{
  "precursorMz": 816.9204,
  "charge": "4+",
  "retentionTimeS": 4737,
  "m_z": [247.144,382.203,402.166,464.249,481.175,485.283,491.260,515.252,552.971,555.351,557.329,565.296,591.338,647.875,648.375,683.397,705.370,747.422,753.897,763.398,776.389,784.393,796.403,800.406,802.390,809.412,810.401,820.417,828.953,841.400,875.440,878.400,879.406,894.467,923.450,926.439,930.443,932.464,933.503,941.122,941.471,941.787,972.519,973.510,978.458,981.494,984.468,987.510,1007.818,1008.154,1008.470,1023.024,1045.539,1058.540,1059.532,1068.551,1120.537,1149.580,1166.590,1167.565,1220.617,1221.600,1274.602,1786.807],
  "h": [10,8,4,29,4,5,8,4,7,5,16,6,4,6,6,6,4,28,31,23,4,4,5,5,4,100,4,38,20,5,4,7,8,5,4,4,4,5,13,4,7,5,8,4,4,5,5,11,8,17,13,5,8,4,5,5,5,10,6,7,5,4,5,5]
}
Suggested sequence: KVPSRVTNGELLAQYMADAASELGPTTPYGK (90%)
Modified residues: none | Calculated mass: 3263.6496 Da | Precursor mass error: +0.9 ppm | Precursor neutral mass: 3263.652 Da | Order not fixed by the main ion series: K1-L11, A17-D18, S21-E22, P25-T26, P28-K31
Peaks accounted for: 464.249 y4, 565.296 y5, 763.398 y7, 382.203 y7(2+), 820.417 y8, 933.503 y9, 1149.580 y11, 1220.617 y12, 591.338 b11(2+), 647.875 b12(2+), 683.397 b13(2+), 747.422 b14(2+), 828.953 b15(2+), 552.971 b15(3+), 894.467 b16(2+), 987.510 b18(2+), 1023.024 b19(2+), 1058.540 b20(2+), 1166.590 b22(2+), 481.175 int. YMAD, 648.375 b12(2+) M+1

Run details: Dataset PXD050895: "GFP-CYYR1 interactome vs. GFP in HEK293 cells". Source species: Homo sapiens. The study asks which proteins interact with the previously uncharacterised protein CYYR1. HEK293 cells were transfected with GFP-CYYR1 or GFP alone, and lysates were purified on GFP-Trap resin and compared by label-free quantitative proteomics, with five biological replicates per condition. Sample conditions: strain: HEK293; material: cell lysate; extract: GFP-Trap affinity pull-down. The proteins were cleaved with trypsin. Mass spectrometer: Q Exactive HF-X. Fragmentation method: HCD.